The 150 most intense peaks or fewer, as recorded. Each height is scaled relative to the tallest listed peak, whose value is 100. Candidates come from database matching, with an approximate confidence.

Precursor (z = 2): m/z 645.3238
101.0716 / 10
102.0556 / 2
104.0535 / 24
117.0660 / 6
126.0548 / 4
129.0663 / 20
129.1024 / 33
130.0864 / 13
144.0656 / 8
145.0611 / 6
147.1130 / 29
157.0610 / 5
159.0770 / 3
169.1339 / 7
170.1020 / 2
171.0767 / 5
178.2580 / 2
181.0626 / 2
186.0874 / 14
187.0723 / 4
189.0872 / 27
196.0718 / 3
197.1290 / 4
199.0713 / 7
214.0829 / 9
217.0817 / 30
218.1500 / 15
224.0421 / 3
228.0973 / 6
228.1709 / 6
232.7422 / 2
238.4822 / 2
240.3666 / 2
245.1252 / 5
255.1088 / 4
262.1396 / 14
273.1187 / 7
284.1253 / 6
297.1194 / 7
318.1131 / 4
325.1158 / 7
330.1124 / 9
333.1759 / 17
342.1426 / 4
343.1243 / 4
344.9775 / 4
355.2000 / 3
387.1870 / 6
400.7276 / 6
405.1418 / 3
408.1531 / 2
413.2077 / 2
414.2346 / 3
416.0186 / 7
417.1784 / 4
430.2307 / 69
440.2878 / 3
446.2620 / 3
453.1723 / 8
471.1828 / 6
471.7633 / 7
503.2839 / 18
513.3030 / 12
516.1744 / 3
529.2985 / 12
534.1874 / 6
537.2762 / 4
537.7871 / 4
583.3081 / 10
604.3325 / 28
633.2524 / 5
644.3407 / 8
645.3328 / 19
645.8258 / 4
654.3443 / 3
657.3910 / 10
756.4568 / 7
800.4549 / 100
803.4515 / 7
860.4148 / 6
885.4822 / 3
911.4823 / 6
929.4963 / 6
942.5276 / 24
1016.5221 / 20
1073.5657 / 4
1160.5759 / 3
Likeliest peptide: DTMGEVKVPADK
How sure: high, 99%
Modifications: none
Molecular formula: C54H92N14O20S
Cleavages seen: 10 of 11
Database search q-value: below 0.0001
Order taken from the database: D1-T2
Peaks accounted for: 102.06 is imm. E, 104.05 is imm. M, 129.10 is y1-H2O, 130.09 is y1-NH3, 147.11 is y1, 189.09 is a2, 199.07 is b2-H2O, 217.08 is b2, 262.14 is y2, 284.13 is internal PAD, 318.11 is internal MGE, 330.11 is b3-H2O, 333.18 is y3, 405.14 is b4, 413.21 is y4-NH3, 414.23 is internal GEVK, 417.18 is internal MGEV, 430.23 is y4, 471.76 is y9^2, 516.17 is b5-H2O, 529.30 is y5, 534.19 is b5, 537.28 is y10^2, 633.25 is b6, 657.39 is y6, 756.46 is y7, 860.41 is b8, 942.53 is y9, 1073.57 is y10

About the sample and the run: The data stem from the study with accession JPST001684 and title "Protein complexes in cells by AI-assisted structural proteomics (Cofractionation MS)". The sample is from Bacillus subtilis subsp. subtilis str. 168. Recorded for this sample: strain: 168. Proteins were proteolysed with trypsin. Instrument | Q Exactive.